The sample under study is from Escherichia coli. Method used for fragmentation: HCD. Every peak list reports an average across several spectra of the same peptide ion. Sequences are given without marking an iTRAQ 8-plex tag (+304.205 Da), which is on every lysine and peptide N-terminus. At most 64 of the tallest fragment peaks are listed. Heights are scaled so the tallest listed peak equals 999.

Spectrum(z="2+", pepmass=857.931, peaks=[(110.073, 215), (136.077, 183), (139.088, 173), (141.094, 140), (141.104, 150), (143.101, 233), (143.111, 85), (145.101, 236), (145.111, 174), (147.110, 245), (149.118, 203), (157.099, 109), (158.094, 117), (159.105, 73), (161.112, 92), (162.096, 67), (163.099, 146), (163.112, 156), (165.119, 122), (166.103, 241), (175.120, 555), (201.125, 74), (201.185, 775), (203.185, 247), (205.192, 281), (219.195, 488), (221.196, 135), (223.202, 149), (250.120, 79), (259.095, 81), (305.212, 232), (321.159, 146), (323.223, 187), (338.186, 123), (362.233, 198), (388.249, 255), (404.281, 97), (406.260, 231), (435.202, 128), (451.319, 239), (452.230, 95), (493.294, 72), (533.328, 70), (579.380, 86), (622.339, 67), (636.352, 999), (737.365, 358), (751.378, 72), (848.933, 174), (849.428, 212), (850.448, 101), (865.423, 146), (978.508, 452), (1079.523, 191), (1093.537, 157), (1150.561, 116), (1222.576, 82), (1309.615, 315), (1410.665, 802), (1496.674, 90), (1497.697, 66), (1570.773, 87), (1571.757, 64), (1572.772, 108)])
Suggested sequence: TSEDINDALNYR
Chance of being right: 99%
Not ruled out: none
Molecular formula: C65[13C]7H115N20[15N]O27
Monoisotopic mass: 1713.8476 Da
Stretches of unproven order: none
What each peak is: 175.12 [y1], 338.19 [y2], 452.23 [y3], 636.35 [y5], 751.38 [y6], 865.42 [y7], 978.51 [y8], 1093.54 [y9], 1222.58 [y10], 1309.62 [y11], 406.26 [b1], 493.29 [b2], 622.34 [b3], 737.37 [b4], 850.45 [b5], 1079.52 [b7], 1150.56 [b8], 158.09 [y1-NH3], 321.16 [y2-NH3], 435.20 [y3-NH3], 848.93 [prec-H2O++], 849.43 [prec-NH3++], 136.08 [imm Y], 305.21 [intact tag]